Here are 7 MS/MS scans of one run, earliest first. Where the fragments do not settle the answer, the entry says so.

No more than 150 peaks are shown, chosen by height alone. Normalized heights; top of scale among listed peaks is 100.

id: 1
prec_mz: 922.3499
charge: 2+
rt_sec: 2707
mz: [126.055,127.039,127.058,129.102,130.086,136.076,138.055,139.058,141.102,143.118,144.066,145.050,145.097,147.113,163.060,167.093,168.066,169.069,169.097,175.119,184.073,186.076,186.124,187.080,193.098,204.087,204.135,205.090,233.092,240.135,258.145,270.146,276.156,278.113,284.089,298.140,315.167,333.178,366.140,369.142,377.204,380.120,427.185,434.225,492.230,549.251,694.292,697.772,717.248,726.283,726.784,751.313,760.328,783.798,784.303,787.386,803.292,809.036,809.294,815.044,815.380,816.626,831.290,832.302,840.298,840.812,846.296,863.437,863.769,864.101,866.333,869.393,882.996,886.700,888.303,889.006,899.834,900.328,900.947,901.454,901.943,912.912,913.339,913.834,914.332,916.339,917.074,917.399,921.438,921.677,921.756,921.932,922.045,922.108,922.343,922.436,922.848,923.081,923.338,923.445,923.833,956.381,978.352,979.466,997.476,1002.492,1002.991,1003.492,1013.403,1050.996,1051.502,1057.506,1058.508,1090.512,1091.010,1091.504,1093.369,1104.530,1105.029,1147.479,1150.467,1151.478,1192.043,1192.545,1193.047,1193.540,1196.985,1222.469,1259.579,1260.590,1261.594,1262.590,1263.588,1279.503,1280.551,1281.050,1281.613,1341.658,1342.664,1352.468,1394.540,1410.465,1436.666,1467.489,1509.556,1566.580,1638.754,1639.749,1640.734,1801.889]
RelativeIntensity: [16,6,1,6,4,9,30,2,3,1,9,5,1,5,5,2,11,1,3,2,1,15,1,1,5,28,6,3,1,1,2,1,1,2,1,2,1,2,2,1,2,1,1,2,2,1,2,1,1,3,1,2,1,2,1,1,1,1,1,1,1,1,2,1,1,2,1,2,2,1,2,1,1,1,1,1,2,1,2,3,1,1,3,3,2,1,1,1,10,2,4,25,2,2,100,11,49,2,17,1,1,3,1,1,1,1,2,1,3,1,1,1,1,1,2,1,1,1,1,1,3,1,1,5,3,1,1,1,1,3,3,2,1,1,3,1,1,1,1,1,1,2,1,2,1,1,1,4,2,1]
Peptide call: YNDGDEHFDSD(cam)DTEK
Match confidence: 25%
Competing matches: YNDGDEHFDSDD(cam)TEK, probability 25%; YNDGDEHFDSDDTE(cam)K, probability 20%; YNDGDEHFD(cam)SDDTEK, probability 5%
The fragments leave the site open.
Labelled peaks for the first candidate:
  922.343 precursor²⁺
  922.848 precursor²⁺ isotope
  136.076 imm. Y
  129.102 y1-H2O
  147.113 y1
  130.086 y1-NH3
  1013.403 y8
  913.834 precursor-H2O²⁺ isotope
  913.339 precursor-H2O²⁺
  1150.467 y9
  726.283 y12²⁺
  377.204 y3
  751.313 y6
  783.798 y13²⁺
  831.290 b7
  866.333 y7
  258.145 y2-H2O
  840.812 y14²⁺
  914.332 precursor-H2O²⁺ 2nd isotope
  492.230 y4
  278.113 b2
  1467.489 b12
  726.784 y12²⁺ isotope
  276.156 y2
  1279.503 y10
  803.292 a7
  697.772 y11²⁺
  1394.540 y11
  1566.580 y13
  1093.369 b9
  784.303 y13²⁺ isotope
  1151.478 y9 isotope
  978.352 b8
  1352.468 b11
  840.298 b14-H2O²⁺

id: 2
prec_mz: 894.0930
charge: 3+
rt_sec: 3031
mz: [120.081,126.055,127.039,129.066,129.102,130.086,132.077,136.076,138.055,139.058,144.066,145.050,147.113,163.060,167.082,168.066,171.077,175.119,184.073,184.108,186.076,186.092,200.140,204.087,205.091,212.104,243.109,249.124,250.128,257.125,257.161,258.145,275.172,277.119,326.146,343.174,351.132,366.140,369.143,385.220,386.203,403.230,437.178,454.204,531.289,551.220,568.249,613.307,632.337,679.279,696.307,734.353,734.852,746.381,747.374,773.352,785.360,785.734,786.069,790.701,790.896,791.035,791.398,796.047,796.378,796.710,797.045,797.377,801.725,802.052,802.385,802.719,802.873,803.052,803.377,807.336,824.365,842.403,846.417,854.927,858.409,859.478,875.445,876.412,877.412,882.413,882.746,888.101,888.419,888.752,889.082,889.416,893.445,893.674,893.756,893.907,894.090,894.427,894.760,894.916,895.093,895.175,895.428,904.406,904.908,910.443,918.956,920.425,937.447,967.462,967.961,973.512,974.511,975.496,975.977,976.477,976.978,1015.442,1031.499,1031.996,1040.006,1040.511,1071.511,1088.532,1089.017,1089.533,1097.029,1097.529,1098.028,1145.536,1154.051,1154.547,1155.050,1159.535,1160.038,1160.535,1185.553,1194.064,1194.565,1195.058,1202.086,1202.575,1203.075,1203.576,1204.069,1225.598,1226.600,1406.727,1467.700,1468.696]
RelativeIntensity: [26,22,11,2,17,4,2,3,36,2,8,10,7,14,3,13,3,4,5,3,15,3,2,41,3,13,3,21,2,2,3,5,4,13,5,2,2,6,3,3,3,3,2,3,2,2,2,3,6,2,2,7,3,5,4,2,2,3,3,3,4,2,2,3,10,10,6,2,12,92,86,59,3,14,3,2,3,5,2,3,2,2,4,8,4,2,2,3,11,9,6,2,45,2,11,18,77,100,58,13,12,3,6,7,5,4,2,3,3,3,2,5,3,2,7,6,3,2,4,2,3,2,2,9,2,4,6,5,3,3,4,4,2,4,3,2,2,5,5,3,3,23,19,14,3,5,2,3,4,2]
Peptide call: FEPNNQNQQINQHN(deam)NLNTQQQK
Match confidence: 95%
Competing matches: none
Mods: deamidation on N14
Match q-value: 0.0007
Labelled peaks:
  894.427 precursor³⁺ isotope
  802.052 y20³⁺
  802.385 y20³⁺ isotope
  894.090 precursor³⁺
  802.719 y20³⁺ 2nd isotope
  894.760 precursor³⁺ 2nd isotope
  120.081 imm. F
  1202.575 y20²⁺
  249.124 a2
  1203.075 y20²⁺ isotope
  129.102 y1-H2O
  803.052 y20³⁺ 3rd isotope
  1203.576 y20²⁺ 2nd isotope
  277.119 b2
  895.093 precursor³⁺ 3rd isotope
  888.419 precursor-NH3³⁺
  888.752 precursor-NH3³⁺ isotope
  1088.532 y9
  734.353 y12²⁺
  147.113 y1
  975.977 y16²⁺
  889.082 precursor-NH3³⁺ 2nd isotope
  632.337 y5
  976.477 y16²⁺ isotope
  1097.029 y18²⁺
  326.146 int(PNN)
  1225.598 y10
  1194.565 y20-NH3²⁺ isotope
  1097.529 y18²⁺ isotope
  973.512 y8
  1194.064 y20-NH3²⁺
  746.381 y6
  258.145 y2-NH3
  1031.499 y17-NH3²⁺
  1467.700 y12
  1089.533 y9 isotope
  130.086 y1-NH3
  1154.547 y19²⁺ isotope
  790.896 y13²⁺
  910.443 y15-NH3²⁺
  1154.051 y19²⁺
  275.172 y2
  454.204 int(PNNQ)
  734.852 y12²⁺ isotope
  386.203 y3-NH3
  1098.028 y18²⁺ 2nd isotope
  976.978 y16²⁺ 2nd isotope
  1040.006 y17²⁺
  613.307 y10²⁺
  854.927 y14²⁺
  385.220 y3-H2O
  1145.536 y19-NH3²⁺
  1204.069 y20²⁺ 3rd isotope
  967.462 y16-NH3²⁺
  974.511 y8 isotope
  403.230 y3
  1195.058 y20-NH3²⁺ 2nd isotope
  257.161 y2-H2O
  967.961 y16-NH3²⁺ isotope
  1226.600 y10 isotope
  1468.696 y12 isotope
  1040.511 y17²⁺ isotope
  791.398 y13²⁺ isotope
  918.956 y15²⁺
  1155.050 y19²⁺ 2nd isotope
  889.416 precursor-NH3³⁺ 3rd isotope
  846.417 y14-NH3²⁺
  1031.996 y17-NH3²⁺ isotope
  250.128 a2 isotope
  696.307 int(PNNQNQ)
  531.289 y4
  1071.511 y9-NH3
  568.249 int(PNNQN)

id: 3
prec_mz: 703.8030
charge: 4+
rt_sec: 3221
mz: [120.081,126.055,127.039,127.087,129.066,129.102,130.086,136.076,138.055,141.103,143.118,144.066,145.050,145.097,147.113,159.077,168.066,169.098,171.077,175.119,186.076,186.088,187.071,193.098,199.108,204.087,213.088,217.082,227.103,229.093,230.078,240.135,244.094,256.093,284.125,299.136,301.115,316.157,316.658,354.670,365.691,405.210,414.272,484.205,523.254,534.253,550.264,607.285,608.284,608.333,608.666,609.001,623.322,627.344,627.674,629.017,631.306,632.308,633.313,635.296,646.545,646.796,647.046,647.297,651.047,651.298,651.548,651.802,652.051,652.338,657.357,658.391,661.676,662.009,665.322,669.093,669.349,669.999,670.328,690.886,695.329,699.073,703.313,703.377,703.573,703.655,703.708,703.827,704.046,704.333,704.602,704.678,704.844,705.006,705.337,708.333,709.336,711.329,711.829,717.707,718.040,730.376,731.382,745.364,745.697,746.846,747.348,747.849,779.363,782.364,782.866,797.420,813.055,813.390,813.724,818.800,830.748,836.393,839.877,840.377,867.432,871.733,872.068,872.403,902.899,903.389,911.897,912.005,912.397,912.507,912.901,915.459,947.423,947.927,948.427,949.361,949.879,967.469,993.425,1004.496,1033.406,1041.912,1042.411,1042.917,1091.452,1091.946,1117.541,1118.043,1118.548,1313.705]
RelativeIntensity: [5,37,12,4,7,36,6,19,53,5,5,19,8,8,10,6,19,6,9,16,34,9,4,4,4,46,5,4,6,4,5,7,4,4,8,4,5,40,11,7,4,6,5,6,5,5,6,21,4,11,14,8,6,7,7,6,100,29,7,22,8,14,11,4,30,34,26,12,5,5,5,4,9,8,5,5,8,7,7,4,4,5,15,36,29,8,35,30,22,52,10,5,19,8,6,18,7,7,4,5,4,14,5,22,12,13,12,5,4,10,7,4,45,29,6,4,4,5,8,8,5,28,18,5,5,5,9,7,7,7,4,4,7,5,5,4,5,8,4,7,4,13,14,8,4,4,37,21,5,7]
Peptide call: TGS(ph)EGETTEEKAPEAGAGDGQVPETER
Match confidence: 55%
Competing matches: TGSEGET(ph)TEEKAPEAGAGDGQVPETER, probability 10%; T(ph)GSEGETTEEKAPEAGAGDGQVPETER, probability 5%; TGSEGETT(ph)EEKAPEAGAGDGQVPETER, probability 5%
The fragments leave the site open.
Labelled peaks for the first candidate:
  631.306 y5
  316.157 y5²⁺
  632.308 y5 isotope
  635.296 y13-NH3²⁺
  175.119 y1
  1042.411 b21²⁺ isotope
  730.376 y6
  1041.912 b21²⁺
  316.658 y5²⁺ isotope
  186.088 int(GAG)
  1042.917 b21²⁺ 2nd isotope
  633.313 y5 2nd isotope
  405.210 y3
  159.077 b2
  534.253 y4
  230.078 int(GDG)
  301.115 int(DGQ)
  731.382 y6 isotope
  915.459 y8
  1091.946 b22²⁺ isotope
  244.094 int(AGD)
  1091.452 b22²⁺
  365.691 y6²⁺

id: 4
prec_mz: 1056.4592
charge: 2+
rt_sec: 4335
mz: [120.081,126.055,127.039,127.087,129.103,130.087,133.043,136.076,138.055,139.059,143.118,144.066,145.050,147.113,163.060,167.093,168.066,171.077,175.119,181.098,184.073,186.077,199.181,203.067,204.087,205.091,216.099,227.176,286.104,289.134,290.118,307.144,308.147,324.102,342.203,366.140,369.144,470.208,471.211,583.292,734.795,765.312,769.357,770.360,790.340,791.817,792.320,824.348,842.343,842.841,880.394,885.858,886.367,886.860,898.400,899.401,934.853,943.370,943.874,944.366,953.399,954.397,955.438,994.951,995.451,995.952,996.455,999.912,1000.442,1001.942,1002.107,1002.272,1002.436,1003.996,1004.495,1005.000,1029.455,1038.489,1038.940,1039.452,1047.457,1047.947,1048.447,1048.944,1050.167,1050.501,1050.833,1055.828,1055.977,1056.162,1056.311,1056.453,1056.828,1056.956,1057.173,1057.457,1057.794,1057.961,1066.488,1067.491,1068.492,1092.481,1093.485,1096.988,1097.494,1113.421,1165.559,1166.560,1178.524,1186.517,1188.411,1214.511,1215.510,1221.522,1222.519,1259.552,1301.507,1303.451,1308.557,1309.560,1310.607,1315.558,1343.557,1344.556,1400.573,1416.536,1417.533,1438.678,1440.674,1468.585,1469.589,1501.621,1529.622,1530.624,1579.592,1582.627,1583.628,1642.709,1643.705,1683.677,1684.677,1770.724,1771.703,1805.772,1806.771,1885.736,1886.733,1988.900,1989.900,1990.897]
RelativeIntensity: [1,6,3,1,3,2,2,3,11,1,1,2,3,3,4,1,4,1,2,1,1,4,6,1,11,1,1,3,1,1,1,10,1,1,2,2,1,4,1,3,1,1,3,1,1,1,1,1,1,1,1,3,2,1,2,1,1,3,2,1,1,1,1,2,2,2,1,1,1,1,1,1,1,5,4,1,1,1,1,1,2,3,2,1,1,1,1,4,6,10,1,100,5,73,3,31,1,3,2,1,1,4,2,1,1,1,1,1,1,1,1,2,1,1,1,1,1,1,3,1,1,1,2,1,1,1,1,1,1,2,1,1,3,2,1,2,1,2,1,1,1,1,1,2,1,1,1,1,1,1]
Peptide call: LLDSTNC(cam)SEH(cam)EGELYC(cam)K
Match confidence: 75%
Competing matches: none
Labelled peaks:
  1056.453 precursor²⁺
  1056.956 precursor²⁺ isotope
  1057.457 precursor²⁺ 2nd isotope
  307.144 y2
  199.181 a2
  470.208 y3
  1092.481 y8
  885.858 y14²⁺
  769.357 y6
  129.103 y1-H2O
  136.076 imm. Y
  1308.557 y10
  1529.622 b13
  1057.961 precursor²⁺ 3rd isotope
  943.370 y15²⁺
  227.176 b2
  147.113 y1
  583.292 y4
  342.203 b3
  1582.627 y12
  1468.585 y11
  133.043 imm. C(cam)
  1642.709 b14
  898.400 y7
  1047.457 precursor-H2O²⁺
  1343.557 b11
  886.367 y14²⁺ isotope
  1214.511 b10
  943.874 y15²⁺ isotope
  130.087 y1-NH3
  1093.485 y8 isotope
  1530.624 b13 isotope
  1805.772 b15
  1583.628 y12 isotope
  999.912 y16²⁺
  1221.522 y9
  289.134 y2-H2O
  1885.736 y15
  1309.560 y10 isotope
  1469.589 y11 isotope
  842.343 y13²⁺
  1643.705 b14 isotope
  1806.771 b15 isotope
  324.102 int(YC(cam))
  1186.517 a10
  1770.724 y14
  1683.677 y13
  1344.556 b11 isotope
  770.360 y6 isotope
  1886.733 y15 isotope
  1215.510 b10 isotope
  791.817 y12²⁺
  290.118 y2-NH3
  308.147 y2 isotope
  899.401 y7 isotope
  1400.573 b12
  765.312 b13²⁺
  792.320 y12²⁺ isotope
  1222.519 y9 isotope
  203.067 int(DS)
  471.211 y3 isotope
  934.853 y15-NH3²⁺
  880.394 y7-H2O
  1684.677 y13 isotope
  1315.558 a11
  734.795 y11²⁺
  842.841 y13²⁺ isotope
  1501.621 a13
  216.099 int(TN)

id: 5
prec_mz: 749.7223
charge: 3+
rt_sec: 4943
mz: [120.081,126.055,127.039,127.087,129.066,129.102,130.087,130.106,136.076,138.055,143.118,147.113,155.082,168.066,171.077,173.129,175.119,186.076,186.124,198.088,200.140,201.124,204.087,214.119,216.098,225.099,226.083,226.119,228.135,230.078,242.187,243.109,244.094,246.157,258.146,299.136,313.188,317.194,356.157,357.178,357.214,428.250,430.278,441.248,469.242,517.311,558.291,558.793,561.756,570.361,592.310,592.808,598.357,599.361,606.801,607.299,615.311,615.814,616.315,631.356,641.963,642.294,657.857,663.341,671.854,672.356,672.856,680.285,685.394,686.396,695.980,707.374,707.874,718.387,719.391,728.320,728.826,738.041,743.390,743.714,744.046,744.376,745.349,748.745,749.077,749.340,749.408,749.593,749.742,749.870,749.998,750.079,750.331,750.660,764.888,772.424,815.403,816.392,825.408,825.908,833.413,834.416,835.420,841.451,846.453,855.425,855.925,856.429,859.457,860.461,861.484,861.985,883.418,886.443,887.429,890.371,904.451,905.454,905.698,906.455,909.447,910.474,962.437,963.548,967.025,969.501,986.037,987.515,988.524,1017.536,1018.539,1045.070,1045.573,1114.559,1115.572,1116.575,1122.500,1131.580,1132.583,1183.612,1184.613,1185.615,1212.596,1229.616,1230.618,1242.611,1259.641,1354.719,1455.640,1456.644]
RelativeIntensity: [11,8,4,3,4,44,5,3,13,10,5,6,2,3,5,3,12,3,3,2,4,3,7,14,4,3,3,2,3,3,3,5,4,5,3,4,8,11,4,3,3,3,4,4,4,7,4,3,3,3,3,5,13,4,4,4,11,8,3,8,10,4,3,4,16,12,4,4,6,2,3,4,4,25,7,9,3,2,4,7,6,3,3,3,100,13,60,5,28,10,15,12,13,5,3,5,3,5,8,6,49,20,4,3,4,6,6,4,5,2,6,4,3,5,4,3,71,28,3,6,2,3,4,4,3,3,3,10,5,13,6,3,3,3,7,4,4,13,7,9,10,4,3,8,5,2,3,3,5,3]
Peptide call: KIDAGLSSSQQNLADSNSIAAR via the M+1 peak
Match confidence: 99%
Competing matches: none
Mods: none
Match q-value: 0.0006
Labelled peaks:
  904.451 y9
  833.413 y8
  905.454 y9 isotope
  718.387 y7
  834.416 y8 isotope
  671.854 b13²⁺
  598.357 b6
  1017.536 y10
  1131.580 y11
  175.119 y1
  672.356 b13²⁺ isotope
  615.311 b12²⁺
  317.194 y3
  987.515 b10
  631.356 y6
  1229.616 b12
  615.814 b12²⁺ isotope
  1132.583 y11 isotope
  719.391 y7 isotope
  1115.572 b11
  743.714 precursor-NH3³⁺
  517.311 y5
  906.455 y9 2nd isotope
  685.394 b7
  1018.539 y10 isotope
  744.046 precursor-NH3³⁺ isotope
  816.392 y8-NH3
  859.457 b9
  988.524 b10 isotope
  243.109 int(QN)
  772.424 b8
  1230.618 b12 isotope
  246.157 y2
  886.443 y9-H2O
  430.278 y4
  200.140 int(NL-CO)
  216.098 int(SQ)
  835.420 y8 2nd isotope
  672.856 b13²⁺ 2nd isotope
  599.361 b6 isotope
  707.374 b14²⁺
  558.291 b11²⁺
  663.341 b13-NH3²⁺
  129.066 int(AG)
  1116.575 b11 isotope
  887.429 y9-NH3
  244.094 int(DAG)
  707.874 b14²⁺ isotope
  607.299 b12-NH3²⁺ isotope
  606.801 b12-NH3²⁺
  258.146 int(GLS)
  1259.641 y12
  357.214 b3
  815.403 y8-H2O
  357.178 int(IDAG)
  558.793 b11²⁺ isotope
  228.135 int(NL)
  616.315 b12²⁺ 2nd isotope
  173.129 int(LS-CO)
  201.124 int(LS)
  764.888 b15²⁺
  242.187 b2
  841.451 b9-H2O
  969.501 b10-H2O
  570.361 a6
  1114.559 y11-NH3
  428.250 b4
  1212.596 b12-NH3
  744.376 precursor-NH3³⁺ 2nd isotope
  1242.611 y12-NH3
  860.461 b9 isotope
  686.396 b7 isotope
  198.088 int(SQ-H2O)

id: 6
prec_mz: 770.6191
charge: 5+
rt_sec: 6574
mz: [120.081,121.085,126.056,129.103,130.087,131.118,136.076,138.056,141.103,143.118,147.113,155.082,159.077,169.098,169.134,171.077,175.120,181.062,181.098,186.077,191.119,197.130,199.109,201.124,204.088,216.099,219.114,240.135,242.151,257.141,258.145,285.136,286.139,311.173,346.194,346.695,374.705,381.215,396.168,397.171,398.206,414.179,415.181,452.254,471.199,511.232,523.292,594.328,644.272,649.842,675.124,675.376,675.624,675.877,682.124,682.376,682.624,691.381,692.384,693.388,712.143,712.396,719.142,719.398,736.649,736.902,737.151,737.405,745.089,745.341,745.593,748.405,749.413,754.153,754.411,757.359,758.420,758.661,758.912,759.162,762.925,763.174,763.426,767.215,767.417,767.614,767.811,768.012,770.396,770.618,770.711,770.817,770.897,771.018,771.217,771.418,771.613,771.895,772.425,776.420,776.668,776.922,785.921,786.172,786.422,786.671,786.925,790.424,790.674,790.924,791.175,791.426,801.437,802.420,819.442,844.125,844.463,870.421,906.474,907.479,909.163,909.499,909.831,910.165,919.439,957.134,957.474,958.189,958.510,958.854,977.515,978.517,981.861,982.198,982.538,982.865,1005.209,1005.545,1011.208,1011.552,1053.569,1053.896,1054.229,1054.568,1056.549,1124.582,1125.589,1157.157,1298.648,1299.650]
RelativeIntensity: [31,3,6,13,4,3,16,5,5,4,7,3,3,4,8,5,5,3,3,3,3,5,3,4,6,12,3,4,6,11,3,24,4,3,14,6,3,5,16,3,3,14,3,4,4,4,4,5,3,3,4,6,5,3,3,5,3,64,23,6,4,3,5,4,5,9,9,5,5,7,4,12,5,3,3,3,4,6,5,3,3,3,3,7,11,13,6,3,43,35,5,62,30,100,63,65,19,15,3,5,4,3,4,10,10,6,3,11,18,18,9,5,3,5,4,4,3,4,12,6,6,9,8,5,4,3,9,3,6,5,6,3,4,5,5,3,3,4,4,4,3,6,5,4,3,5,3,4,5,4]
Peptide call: HFEPPPSTITLRPQPPVH(cam)QKPSPVFASQPAAASFK
Match confidence: 25%
Competing matches: none
Labelled peaks:
  771.018 precursor⁵⁺ 2nd isotope
  691.381 y7
  771.217 precursor⁵⁺ 3rd isotope
  770.817 precursor⁵⁺ isotope
  770.618 precursor⁵⁺
  120.081 imm. F
  285.136 b2
  692.384 y7 isotope
  396.168 b3-H2O
  414.179 b3
  346.194 y7²⁺
  767.614 precursor-NH3⁵⁺ 2nd isotope
  129.103 y1-H2O
  906.474 y9
  257.141 a2
  767.417 precursor-NH3⁵⁺ isotope
  909.499 b24³⁺ isotope
  909.831 b24³⁺ 2nd isotope
  147.113 y1
  767.215 precursor-NH3⁵⁺
  767.811 precursor-NH3⁵⁺ 3rd isotope
  909.163 b24³⁺
  693.388 y7 2nd isotope
  977.515 y10
  346.695 y7²⁺ isotope
  1053.896 b28³⁺ isotope
  907.479 y9 isotope
  1054.229 b28³⁺ 2nd isotope
  982.198 b26³⁺ isotope
  381.215 y3
  1124.582 y11
  802.420 y8-NH3
  982.538 b26³⁺ 2nd isotope
  594.328 y6
  910.165 b24³⁺ 3rd isotope
  130.087 y1-NH3
  286.139 int(PST)
  523.292 y5
  240.135 int(PAA)
  819.442 y8
  511.232 b4
  1054.568 b28³⁺ 3rd isotope
  452.254 y4
  981.861 b26³⁺
  1053.569 b28³⁺
  1125.589 y11 isotope
  978.517 y10 isotope
  415.181 b3 isotope
  397.171 b3-H2O isotope
  958.189 b25³⁺
  398.206 int(PAAAS)
  311.173 int(PAAA)
  982.865 b26³⁺ 3rd isotope
  121.085 imm. F isotope
  258.145 a2 isotope
  801.437 b14²⁺

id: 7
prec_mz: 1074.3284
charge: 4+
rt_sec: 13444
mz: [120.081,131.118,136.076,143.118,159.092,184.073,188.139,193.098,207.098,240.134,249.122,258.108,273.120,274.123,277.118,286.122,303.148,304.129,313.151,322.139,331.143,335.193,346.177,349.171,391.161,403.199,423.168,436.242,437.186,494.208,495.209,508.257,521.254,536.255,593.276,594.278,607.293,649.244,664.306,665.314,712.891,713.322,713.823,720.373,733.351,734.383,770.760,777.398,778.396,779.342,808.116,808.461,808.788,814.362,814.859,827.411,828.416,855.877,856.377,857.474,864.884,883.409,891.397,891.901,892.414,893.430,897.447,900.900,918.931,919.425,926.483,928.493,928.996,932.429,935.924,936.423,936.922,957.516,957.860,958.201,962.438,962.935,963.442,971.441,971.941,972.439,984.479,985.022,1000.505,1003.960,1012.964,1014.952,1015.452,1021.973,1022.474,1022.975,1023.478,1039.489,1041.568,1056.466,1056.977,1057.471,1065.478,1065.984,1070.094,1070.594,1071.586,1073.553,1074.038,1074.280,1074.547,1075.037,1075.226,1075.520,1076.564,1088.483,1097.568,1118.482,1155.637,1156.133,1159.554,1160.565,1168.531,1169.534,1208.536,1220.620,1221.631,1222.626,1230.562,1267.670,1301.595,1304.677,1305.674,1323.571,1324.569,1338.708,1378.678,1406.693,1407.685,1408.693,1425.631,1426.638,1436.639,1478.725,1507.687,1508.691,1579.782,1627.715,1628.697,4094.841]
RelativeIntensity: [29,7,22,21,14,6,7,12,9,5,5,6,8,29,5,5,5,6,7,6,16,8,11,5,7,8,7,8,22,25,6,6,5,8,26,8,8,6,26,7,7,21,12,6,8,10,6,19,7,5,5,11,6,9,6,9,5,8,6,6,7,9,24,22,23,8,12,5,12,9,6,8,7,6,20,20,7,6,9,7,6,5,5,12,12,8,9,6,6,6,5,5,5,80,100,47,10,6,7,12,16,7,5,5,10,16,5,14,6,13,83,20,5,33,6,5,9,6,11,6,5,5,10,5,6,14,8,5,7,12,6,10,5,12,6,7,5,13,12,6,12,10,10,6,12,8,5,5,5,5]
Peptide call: (cam)-YTSPINPAVFPHLTFLLLGIGIFFTAWFFVYEVTSTK
Match confidence: 35%
Competing matches: none
Labelled peaks:
  120.081 imm. F
  136.076 imm. Y
  1070.594 b19²⁺ isotope
  159.092 y3-H2O²⁺
  1220.620 y10
  1406.693 y11
  193.098 a1
  1407.685 y11 isotope
  1267.670 y22-H2O²⁺
  1155.637 y30³⁺
  1070.094 b19²⁺
  827.411 y7
  1221.631 y10 isotope
  335.193 y3
  436.242 y4
  733.351 b6
  928.493 b16²⁺
  928.996 b16²⁺ isotope
  391.161 b3-H2O
  1041.568 b18²⁺
  985.022 b17²⁺
  1000.505 b9
  304.129 b2-H2O
  926.483 y8
  322.139 b2
  1408.693 y11 2nd isotope
  828.416 y7 isotope
  1222.626 y10 2nd isotope

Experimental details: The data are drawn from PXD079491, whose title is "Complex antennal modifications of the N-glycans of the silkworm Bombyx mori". The sample was obtained from Bombyx mori. The proteins had been digested by trypsin. MS2 spectra: HCD, acquired on Q Exactive HF.